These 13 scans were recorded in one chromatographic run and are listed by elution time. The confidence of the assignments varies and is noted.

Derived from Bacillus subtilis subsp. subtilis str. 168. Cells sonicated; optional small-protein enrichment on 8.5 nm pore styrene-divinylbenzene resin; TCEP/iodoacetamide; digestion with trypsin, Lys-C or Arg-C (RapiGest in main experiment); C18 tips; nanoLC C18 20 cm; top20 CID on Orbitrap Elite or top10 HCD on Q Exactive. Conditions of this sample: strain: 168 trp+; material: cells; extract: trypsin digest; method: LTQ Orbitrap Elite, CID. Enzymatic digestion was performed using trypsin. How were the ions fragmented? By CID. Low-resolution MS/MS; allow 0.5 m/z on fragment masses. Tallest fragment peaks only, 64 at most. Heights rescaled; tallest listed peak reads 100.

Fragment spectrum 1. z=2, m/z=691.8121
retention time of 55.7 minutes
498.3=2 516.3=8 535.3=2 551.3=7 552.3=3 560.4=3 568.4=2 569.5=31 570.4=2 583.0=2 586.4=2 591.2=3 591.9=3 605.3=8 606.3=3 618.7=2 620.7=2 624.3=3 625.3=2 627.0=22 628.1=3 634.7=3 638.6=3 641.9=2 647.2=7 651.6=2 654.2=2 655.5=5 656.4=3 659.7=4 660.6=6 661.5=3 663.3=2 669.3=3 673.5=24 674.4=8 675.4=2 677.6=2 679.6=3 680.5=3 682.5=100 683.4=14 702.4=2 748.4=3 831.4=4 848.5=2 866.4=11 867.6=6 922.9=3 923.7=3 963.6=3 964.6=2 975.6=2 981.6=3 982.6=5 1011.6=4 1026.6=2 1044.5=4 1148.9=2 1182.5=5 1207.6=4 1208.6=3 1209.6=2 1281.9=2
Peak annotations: {"682.5": "parent-H2O++", "569.5": "y(8)++", "627.0": "y(9)++", "866.4": "y(6)+", "516.3": "b(4)+", "551.3": "y(4)+", "867.6": "y(6)+ isotope", "831.4": "b(6)+", "1207.6": "b(9)+", "1044.5": "b(8)+", "552.3": "y(4)+ isotope", "963.6": "y(7)-H2O+", "1208.6": "b(9)+ isotope", "981.6": "y(7)+", "702.4": "b(5)+", "848.5": "y(6)-H2O+", "663.3": "y(5)-NH3+", "1026.6": "b(8)-H2O+", "498.3": "b(4)-H2O+"}
Peptide: EDRDWENVYR via the M+1 peak
Assignment confidence: very high
Theoretical neutral mass: 1380.6058 Da

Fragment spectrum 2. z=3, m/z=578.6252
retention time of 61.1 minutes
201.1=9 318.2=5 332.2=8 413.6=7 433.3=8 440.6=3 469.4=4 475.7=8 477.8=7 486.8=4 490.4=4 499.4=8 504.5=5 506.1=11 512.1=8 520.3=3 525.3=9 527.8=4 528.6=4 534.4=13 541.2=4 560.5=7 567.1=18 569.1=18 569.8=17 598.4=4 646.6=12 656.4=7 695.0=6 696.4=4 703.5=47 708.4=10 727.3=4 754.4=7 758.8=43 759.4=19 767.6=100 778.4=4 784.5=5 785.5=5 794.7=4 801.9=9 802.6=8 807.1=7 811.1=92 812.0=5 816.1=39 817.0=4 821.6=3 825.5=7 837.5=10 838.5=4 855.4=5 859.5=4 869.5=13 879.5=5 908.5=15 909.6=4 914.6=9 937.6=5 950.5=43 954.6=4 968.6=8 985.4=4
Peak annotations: {"767.6": "y(13)++", "811.1": "y(14)++", "703.5": "y(12)++", "908.5": "y(8)+", "646.6": "y(11)++", "708.4": "y(6)+", "837.5": "y(7)+", "801.9": "y(14)-H2O++", "201.1": "b(2)+", "433.3": "y(4)+", "512.1": "y(13)+++", "332.2": "y(3)+", "879.5": "b(8)-H2O+", "727.3": "b(6)+", "909.6": "y(8)+ isotope", "838.5": "y(7)+ isotope"}
Peptide: LSQNFHVAEQFTGQK
Assignment confidence: very high
Theoretical neutral mass: 1732.8533 Da; Cleavage: one end was not made by the enzyme

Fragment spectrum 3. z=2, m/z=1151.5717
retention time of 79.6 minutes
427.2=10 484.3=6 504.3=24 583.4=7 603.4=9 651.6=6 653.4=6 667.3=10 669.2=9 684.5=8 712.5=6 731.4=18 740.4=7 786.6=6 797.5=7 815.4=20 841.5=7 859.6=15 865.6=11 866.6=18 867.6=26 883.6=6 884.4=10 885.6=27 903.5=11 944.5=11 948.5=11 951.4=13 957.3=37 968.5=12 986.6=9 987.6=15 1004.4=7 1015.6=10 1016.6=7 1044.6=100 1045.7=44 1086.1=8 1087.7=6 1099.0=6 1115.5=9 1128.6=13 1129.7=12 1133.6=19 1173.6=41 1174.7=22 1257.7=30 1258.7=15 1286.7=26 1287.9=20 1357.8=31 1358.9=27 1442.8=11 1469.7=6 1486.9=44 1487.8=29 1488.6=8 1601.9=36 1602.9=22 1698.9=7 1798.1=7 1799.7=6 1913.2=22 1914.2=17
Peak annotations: {"1044.6": "y(9)+", "1486.9": "y(13)+", "1045.7": "y(9)+ isotope", "1173.6": "y(10)+", "957.3": "y(17)++", "1601.9": "y(14)+", "1357.8": "y(12)+", "1257.7": "b(11)+", "1487.8": "y(13)+ isotope", "1358.9": "y(12)+ isotope", "1286.7": "y(11)+", "504.3": "y(4)+", "1602.9": "y(14)+ isotope", "1174.7": "y(10)+ isotope", "1913.2": "y(17)+", "1287.9": "y(11)+ isotope", "815.4": "b(7)+", "731.4": "y(6)+", "1914.2": "y(17)+ isotope", "859.6": "y(7)+", "1258.7": "b(11)+ isotope", "987.6": "y(8)+", "1128.6": "b(10)+", "944.5": "b(8)+", "1442.8": "b(13)+", "1015.6": "b(9)+", "603.4": "y(5)+", "1698.9": "b(15)+", "1016.6": "b(9)+ isotope", "797.5": "b(7)-H2O+", "1469.7": "y(13)-NH3+"}
Peptide: MKEPTLDEALEGQQQVTVER via the M+1 peak
Assignment confidence: very high
Theoretical neutral mass: 2300.1318 Da

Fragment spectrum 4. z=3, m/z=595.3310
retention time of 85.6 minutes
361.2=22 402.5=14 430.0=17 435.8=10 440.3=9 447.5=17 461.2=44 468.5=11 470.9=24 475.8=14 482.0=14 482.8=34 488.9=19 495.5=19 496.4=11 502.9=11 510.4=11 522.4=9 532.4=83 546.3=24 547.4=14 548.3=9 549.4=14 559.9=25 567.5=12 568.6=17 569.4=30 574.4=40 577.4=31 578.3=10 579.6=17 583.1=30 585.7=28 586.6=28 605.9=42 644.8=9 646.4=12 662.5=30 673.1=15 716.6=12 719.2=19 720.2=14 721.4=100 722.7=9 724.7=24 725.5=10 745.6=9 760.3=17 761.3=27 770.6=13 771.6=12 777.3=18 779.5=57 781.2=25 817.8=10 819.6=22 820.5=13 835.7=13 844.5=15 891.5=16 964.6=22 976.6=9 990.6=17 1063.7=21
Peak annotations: {"721.4": "y(6)+", "532.4": "b(10)++", "779.5": "y(14)++", "461.2": "y(4)+", "605.9": "b(11)++", "574.4": "y(5)+", "482.8": "b(9)++", "662.5": "b(12)++", "964.6": "b(9)+", "1063.7": "b(10)+", "447.5": "b(8)++", "891.5": "y(8)+", "644.8": "y(12)++"}
Peptide: LIIRPGQDAVFLNN[Deamidated]GR
Assignment confidence: high
Other candidates: LIIRPGQDAVFLN[Deamidated]NGR (very low)
Theoretical neutral mass: 1782.9741 Da

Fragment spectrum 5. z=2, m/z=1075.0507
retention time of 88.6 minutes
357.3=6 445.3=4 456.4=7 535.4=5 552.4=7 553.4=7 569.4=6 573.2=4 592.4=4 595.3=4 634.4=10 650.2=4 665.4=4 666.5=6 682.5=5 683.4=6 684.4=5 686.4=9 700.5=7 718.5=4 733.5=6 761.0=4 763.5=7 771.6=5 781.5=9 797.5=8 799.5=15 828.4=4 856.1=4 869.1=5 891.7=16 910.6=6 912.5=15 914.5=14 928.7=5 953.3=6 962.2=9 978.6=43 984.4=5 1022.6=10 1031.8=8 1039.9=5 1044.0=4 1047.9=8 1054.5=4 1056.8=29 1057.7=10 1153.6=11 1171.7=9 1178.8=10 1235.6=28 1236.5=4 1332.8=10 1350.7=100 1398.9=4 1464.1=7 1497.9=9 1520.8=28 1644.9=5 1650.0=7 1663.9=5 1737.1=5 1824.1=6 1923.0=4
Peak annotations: {"1350.7": "y(13)+", "978.6": "y(9)+", "1520.8": "y(15)+", "1235.6": "y(12)+", "891.7": "y(8)+", "912.5": "y(18)++", "799.5": "b(8)+", "914.5": "b(9)+", "1153.6": "b(12)-H2O+", "634.4": "y(5)+", "1178.8": "y(11)+", "781.5": "b(8)-H2O+", "962.2": "y(19)++", "686.4": "b(7)+", "1497.9": "b(16)-H2O+", "1171.7": "b(12)+", "1650.0": "y(16)+", "733.5": "y(6)+", "1644.9": "b(17)+", "771.6": "a(8)+", "869.1": "y(17)++", "1923.0": "y(19)+", "1398.9": "b(15)-H2O+", "1236.5": "y(12)+ isotope", "761.0": "y(15)++"}
Peptide: ILVSSEGIN[Deamidated]GTVSGTVEQTEK
Assignment confidence: very high
Theoretical neutral mass: 2148.0798 Da

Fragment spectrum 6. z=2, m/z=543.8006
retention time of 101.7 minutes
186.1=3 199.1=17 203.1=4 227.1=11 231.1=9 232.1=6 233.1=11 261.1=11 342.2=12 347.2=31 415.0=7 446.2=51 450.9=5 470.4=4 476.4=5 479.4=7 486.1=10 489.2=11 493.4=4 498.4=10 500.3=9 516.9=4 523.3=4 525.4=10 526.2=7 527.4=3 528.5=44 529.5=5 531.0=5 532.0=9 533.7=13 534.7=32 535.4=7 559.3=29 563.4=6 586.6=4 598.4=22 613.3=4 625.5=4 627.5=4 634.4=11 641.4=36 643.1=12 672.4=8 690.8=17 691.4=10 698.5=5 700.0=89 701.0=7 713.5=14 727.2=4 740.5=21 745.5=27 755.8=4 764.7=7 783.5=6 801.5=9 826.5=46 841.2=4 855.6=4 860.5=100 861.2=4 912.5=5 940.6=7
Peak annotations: {"860.5": "y(7)+", "446.2": "y(4)+", "641.4": "b(5)+", "534.7": "parent-H2O++", "347.2": "y(3)+", "559.3": "y(5)+", "745.5": "y(6)+", "740.5": "b(6)+", "199.1": "a(2)+", "342.2": "b(3)+", "227.1": "b(2)+", "500.3": "a(4)+", "232.1": "y(2)+", "912.5": "b(8)+", "855.6": "b(7)+", "613.3": "a(5)+"}
Peptide: IIDWIVN[Deamidated]GR
Assignment confidence: very high
Theoretical neutral mass: 1085.5869 Da

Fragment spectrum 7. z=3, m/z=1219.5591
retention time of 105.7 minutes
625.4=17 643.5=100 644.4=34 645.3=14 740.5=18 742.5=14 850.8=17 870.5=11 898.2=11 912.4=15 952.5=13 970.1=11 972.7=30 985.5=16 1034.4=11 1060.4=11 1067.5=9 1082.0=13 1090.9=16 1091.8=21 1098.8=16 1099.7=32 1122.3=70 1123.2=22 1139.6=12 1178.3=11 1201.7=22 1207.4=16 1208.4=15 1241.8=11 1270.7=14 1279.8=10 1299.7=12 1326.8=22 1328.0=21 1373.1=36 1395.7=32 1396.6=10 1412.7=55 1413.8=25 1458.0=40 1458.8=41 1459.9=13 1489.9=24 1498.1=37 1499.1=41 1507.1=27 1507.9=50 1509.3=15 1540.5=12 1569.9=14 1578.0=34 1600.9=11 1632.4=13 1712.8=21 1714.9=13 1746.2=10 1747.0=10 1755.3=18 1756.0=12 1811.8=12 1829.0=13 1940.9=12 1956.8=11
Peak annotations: {"643.5": "y(6)+", "1412.7": "b(14)+", "1458.8": "y(28)++", "1458.0": "y(13)+ or b(28)++", "1373.1": "y(26)++", "1578.0": "y(30)++", "644.4": "y(6)+ isotope", "1395.7": "b(14)-NH3+", "972.7": "y(17)++", "1413.8": "b(14)+ isotope", "1326.8": "y(12)+", "1328.0": "y(12)+ isotope", "1712.8": "b(18)+", "1755.3": "b(34)++", "740.5": "b(7)+", "625.4": "y(6)-H2O+", "850.8": "y(15)++", "985.5": "y(9)+", "1098.8": "y(10)+", "912.4": "b(9)+", "1509.3": "y(29)++", "1270.7": "b(25)-H2O++", "742.5": "y(7)+", "1829.0": "y(16)+", "1632.4": "b(32)-H2O++", "1139.6": "b(11)+", "1956.8": "b(20)+", "870.5": "y(8)+", "970.1": "b(20)-H2O++", "1279.8": "b(25)++", "1396.6": "b(14)-NH3+ isotope"}
Peptide: C[Carbamidomethyl]GGVQHTGDNLTGDGAGDDEQ[Deamidated]IMIDLDKVPGNIDK via the M+1 peak
Assignment confidence: moderate
Other candidates: C[Carbamidomethyl]GGVQHTGDN[Deamidated]LTGDGAGDDEQIMIDLDKVPGNIDK via the M+1 peak (very low)

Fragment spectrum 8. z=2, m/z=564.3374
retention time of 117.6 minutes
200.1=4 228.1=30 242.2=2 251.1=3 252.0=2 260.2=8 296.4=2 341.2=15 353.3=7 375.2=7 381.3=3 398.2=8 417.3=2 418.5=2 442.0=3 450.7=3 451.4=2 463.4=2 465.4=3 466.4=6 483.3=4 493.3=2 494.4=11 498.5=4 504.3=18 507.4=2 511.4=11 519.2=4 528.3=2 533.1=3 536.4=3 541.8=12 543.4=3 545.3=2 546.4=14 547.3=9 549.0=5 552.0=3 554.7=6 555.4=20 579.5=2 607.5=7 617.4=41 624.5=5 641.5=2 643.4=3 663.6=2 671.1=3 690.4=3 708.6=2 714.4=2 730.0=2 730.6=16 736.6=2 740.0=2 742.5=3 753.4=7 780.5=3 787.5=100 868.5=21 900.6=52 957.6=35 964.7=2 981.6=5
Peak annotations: {"787.5": "y(7)+", "900.6": "y(8)+", "617.4": "y(5)+", "957.6": "y(9)+", "228.1": "b(2)+", "868.5": "b(8)+", "555.4": "parent-H2O++", "504.3": "y(4)+", "730.6": "y(6)+", "341.2": "b(3)+", "511.4": "b(5)+", "494.4": "b(5)-NH3+", "398.2": "b(4)+", "260.2": "y(2)+", "753.4": "b(7)+", "375.2": "y(3)+", "624.5": "b(6)+", "981.6": "b(9)+", "483.3": "a(5)+", "200.1": "a(2)+", "242.2": "y(2)-H2O+", "493.3": "b(5)-H2O+"}
Peptide: [Carbamidomethyl]-LGLGLIEDIK
Assignment confidence: low

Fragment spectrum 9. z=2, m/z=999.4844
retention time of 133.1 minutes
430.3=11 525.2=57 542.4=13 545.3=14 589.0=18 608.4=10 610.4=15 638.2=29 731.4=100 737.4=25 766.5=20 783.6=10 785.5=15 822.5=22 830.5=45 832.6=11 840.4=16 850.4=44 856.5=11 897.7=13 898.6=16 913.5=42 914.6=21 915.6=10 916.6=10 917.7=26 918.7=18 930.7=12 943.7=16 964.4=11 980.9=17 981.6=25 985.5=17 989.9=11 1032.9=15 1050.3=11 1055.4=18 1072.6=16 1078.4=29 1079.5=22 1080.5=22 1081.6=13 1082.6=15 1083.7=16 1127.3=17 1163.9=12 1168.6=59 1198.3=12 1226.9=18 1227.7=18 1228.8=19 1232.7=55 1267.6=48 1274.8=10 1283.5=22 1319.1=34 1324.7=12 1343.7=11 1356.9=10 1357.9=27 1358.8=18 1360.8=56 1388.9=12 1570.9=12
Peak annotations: {"731.4": "y(7)+", "1168.6": "b(9)+", "525.2": "b(4)+", "1360.8": "y(12)+", "1232.7": "y(11)+", "1267.6": "b(10)+", "830.5": "y(8)+", "638.2": "b(5)+", "737.4": "y(13)++", "766.5": "b(6)+", "1055.4": "b(8)+", "943.7": "y(9)+", "1072.6": "y(10)+", "610.4": "a(5)+", "545.3": "y(5)+", "1324.7": "b(11)+", "430.3": "y(4)+", "1343.7": "y(12)-NH3+"}
Peptide: [Delta:H(2)C(2)]-YGYDIQC[Carbamidomethyl]EIVGEDGIIK
Assignment confidence: high
Theoretical neutral mass: 1996.9452 Da

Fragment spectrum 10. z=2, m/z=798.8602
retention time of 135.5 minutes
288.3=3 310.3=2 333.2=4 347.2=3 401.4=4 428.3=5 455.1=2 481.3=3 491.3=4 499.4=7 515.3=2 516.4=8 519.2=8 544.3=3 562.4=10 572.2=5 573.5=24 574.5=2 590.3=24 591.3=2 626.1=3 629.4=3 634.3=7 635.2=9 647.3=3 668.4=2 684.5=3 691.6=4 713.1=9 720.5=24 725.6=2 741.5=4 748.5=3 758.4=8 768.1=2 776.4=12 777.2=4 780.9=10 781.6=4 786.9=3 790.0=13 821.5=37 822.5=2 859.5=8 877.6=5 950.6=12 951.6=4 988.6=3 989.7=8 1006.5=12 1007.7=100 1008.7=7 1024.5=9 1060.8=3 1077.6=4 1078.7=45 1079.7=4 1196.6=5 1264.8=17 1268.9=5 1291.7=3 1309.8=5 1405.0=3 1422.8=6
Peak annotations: {"1007.7": "y(9)+", "1078.7": "y(10)+", "821.5": "y(7)+", "573.5": "y(5)+", "720.5": "y(6)+", "590.3": "b(5)+", "1264.8": "y(11)+", "790.0": "parent-H2O++", "776.4": "b(7)+", "950.6": "y(8)+", "1006.5": "b(9)-H2O+", "562.4": "a(5)+", "713.1": "y(12)++", "1024.5": "b(9)+", "859.5": "b(8)-H2O+", "519.2": "b(4)+", "989.7": "y(9)-H2O+", "516.4": "y(4)+", "758.4": "b(7)-H2O+", "499.4": "y(4)-NH3+", "1008.7": "y(9)+ isotope", "1422.8": "b(13)+", "877.6": "b(8)+", "572.2": "b(5)-H2O+", "1309.8": "b(12)+", "1196.6": "b(11)+", "777.2": "b(7)+ isotope", "401.4": "y(3)+", "491.3": "a(4)+", "951.6": "y(8)+ isotope", "741.5": "y(13)++", "333.2": "b(3)+", "1079.7": "y(10)+ isotope", "288.3": "y(2)+", "1291.7": "b(12)-H2O+", "647.3": "b(6)+", "629.4": "b(6)-H2O+", "822.5": "y(7)+ isotope", "574.5": "y(5)+ isotope", "591.3": "b(5)+ isotope"}
Peptide: N[Deamidated]GC[Carbamidomethyl]WAGETFGDLLR
Assignment confidence: very high
Theoretical neutral mass: 1595.7038 Da

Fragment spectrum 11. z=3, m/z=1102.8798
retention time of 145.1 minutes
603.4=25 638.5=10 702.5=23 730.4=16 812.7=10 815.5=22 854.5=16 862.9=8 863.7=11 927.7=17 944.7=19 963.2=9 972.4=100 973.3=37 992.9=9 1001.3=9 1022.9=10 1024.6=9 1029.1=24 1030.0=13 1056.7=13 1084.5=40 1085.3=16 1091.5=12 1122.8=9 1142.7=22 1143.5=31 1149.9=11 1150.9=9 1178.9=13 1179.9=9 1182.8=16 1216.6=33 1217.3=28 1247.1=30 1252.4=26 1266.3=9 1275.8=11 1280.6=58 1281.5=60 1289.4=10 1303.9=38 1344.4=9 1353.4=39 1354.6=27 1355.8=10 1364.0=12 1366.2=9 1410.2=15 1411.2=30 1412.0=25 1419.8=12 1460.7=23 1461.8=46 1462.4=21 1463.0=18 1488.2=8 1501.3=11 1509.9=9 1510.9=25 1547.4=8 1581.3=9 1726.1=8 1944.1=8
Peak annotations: {"1143.5": "y(19)++", "603.4": "y(5)+", "702.5": "y(6)+", "1460.7": "b(25)++", "815.5": "y(7)+", "944.7": "y(8)+", "927.7": "b(16)-H2O++ or y(8)-NH3+", "730.4": "b(6)+", "1178.9": "y(10)+", "1149.9": "b(10)+", "1022.9": "y(26)+++", "812.7": "b(14)++", "1289.4": "y(22)++", "1509.9": "b(13)+ or b(26)++", "1179.9": "y(10)+ isotope", "1001.3": "b(17)++", "1150.9": "b(10)+ isotope", "862.9": "b(15)++"}
Peptide: [Carbamidomethyl]-IALEFVGHPQC[Carbamidomethyl]TVNTFEQAYEIVNTVNR
Assignment confidence: moderate

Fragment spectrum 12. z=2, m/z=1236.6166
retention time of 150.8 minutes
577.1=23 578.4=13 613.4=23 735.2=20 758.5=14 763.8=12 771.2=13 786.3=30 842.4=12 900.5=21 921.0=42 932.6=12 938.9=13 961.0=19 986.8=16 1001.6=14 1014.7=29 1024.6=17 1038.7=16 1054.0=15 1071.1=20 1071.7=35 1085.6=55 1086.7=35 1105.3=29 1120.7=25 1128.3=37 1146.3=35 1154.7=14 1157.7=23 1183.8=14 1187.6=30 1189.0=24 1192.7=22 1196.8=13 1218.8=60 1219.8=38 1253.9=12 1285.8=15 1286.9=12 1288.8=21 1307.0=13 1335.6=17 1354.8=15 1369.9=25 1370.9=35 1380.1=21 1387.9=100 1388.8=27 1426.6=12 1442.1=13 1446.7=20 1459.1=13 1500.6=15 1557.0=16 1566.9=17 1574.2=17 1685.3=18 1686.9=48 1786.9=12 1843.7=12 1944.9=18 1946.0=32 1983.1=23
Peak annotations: {"1387.9": "b(12)+", "1085.6": "y(10)+", "1086.7": "y(10)+ isotope", "1370.9": "b(12)-NH3+", "1187.6": "b(10)+", "1014.7": "y(9)+", "1388.8": "b(12)+ isotope", "1369.9": "b(12)-H2O+", "900.5": "y(8)+", "1288.8": "b(11)+", "1944.9": "b(18)+", "1285.8": "y(12)+", "1001.6": "b(9)+", "1286.9": "y(12)+ isotope", "1786.9": "b(16)+"}
Peptide: FLQLAAENNWTVANLTSAAQYF
Assignment confidence: moderate

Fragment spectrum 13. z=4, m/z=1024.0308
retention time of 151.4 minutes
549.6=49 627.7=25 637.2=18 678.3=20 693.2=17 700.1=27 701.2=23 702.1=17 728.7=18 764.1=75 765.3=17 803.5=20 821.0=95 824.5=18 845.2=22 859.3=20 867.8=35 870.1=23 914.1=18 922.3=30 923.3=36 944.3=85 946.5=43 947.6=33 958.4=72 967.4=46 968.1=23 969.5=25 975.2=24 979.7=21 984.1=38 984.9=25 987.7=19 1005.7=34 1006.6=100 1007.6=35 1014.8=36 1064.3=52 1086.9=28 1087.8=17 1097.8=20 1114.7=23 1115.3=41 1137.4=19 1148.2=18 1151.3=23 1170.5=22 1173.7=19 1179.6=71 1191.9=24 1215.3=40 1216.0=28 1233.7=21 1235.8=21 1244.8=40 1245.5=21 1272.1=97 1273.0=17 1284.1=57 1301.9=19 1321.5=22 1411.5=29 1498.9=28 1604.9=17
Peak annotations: {"764.1": "y(15)++", "1179.6": "y(22)++", "1064.3": "y(20)++", "549.6": "y(10)++", "946.5": "b(9)+", "1244.8": "y(23)++", "984.1": "y(19)++", "947.6": "b(9)+ isotope", "975.2": "y(19)-H2O++", "870.1": "y(17)++", "1114.7": "y(21)++", "1233.7": "b(12)+", "1097.8": "y(10)+", "728.7": "y(14)++", "1604.9": "b(15)+"}
Peptide: LEQYGGQAVSSIEELMETC[Carbamidomethyl]DIVIATTGVPGLIKPAFVR via the M+1 peak
Assignment confidence: high
Theoretical neutral mass: 4091.0959 Da